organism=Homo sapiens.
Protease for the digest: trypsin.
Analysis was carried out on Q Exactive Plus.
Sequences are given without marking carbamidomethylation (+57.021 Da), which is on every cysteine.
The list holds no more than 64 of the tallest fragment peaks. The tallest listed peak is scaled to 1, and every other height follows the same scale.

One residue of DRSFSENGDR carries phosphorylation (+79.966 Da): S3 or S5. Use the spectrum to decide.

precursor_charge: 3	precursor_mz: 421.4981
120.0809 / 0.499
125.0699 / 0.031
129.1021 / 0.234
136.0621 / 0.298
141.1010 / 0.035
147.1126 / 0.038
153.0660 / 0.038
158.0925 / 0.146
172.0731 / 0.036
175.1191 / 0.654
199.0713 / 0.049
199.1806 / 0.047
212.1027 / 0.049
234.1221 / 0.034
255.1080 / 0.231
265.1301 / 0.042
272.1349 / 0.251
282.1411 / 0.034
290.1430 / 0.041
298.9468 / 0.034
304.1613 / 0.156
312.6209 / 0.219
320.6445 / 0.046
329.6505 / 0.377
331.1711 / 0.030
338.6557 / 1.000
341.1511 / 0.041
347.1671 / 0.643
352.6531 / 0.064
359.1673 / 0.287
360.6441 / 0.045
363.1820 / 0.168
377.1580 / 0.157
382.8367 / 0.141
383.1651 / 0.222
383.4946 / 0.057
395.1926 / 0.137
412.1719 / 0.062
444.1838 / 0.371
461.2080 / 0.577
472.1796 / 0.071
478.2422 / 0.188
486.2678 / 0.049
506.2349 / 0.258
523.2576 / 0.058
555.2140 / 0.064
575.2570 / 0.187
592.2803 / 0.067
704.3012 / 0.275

The modification is located at S5, i.e. DRSFS[Phospho]ENGDR. A modification at S5 accounts for b3 at 359.1673 and b4 at 506.2349, whereas one at S3 does not.

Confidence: 0.99
Interpreted peaks: 120.0809 (imm F), 158.0925 (y1-NH3), 172.0731 (int. NG), 175.1191 (y1), 255.1080 (b2-NH3), 272.1349 (b2), 290.1430 (y2), 331.1711 (a3), 347.1671 (y3), 352.6531 (b6-H3PO4 2+), 359.1673 (b3), 444.1838 (y4-NH3), 461.2080 (y4), 478.2422 (a4), 506.2349 (b4), 575.2570 (b5-H3PO4), 704.3012 (b6-H3PO4)